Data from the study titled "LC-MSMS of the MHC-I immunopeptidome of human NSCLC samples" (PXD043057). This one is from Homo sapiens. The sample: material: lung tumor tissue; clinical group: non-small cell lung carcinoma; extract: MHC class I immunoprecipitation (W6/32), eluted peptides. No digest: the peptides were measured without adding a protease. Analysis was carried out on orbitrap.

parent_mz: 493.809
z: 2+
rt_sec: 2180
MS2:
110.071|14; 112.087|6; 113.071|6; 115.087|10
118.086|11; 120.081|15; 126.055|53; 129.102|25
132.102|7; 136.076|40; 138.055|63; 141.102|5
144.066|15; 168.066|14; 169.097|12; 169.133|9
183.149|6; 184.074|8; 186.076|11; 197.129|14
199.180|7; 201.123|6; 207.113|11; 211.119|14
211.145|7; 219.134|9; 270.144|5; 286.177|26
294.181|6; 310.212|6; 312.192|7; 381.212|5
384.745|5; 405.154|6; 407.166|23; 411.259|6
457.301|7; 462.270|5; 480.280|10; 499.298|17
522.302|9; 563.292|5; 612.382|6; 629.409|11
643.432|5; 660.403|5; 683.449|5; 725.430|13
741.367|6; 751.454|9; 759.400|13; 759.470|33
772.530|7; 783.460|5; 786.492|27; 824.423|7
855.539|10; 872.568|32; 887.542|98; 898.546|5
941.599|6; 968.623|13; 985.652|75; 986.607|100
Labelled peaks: 118.086: y1, 219.134: y2, 759.470: y7, 499.298: b5, 612.382: b6, 384.745: b7(2+), 201.123: y2-H2O, 898.546: y8-NH3, 211.119: b2-NH3, 751.454: b7-NH3, 986.607: precursor, 112.087: R-NH3 immonium
Ranked matches:
1. ARSALLRTV [0.90]
PTMs: none | Theoretical neutral mass: 985.6033 Da | Share of listed intensity explained: 21% | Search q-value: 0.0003 | Species: Homo sapiens | Measured neutral mass: 985.603 Da | Residues the ladder does not order: A1-R2, S3-L5